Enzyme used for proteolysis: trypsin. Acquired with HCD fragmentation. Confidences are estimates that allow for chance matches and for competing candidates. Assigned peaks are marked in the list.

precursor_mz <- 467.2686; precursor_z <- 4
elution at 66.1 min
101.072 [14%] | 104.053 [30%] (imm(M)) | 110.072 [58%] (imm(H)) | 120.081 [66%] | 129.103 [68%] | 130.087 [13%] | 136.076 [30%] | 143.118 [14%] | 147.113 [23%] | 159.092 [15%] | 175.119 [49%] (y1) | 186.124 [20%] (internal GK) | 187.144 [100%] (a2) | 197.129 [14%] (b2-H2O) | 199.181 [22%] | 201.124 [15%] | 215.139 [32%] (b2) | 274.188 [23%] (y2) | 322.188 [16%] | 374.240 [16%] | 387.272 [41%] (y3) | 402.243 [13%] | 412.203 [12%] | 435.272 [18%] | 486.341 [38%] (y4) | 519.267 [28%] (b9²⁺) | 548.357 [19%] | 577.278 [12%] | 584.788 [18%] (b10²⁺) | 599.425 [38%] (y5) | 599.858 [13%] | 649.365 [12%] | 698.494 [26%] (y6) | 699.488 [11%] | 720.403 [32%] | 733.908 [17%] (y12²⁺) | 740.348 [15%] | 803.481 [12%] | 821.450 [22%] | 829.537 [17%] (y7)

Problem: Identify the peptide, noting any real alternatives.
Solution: TLGKLEEEHMVIVIVR
Match probability: 0.99
Close rivals: none found

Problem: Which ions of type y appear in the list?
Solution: y1, y2, y3, y4, y5, y6, y7 and y12.

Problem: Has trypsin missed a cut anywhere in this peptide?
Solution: 1 missed, following K4.

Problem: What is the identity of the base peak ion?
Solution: What appears at m/z 187.144 is a2, namely the first 2 residues (TL), charge 1+, minus CO.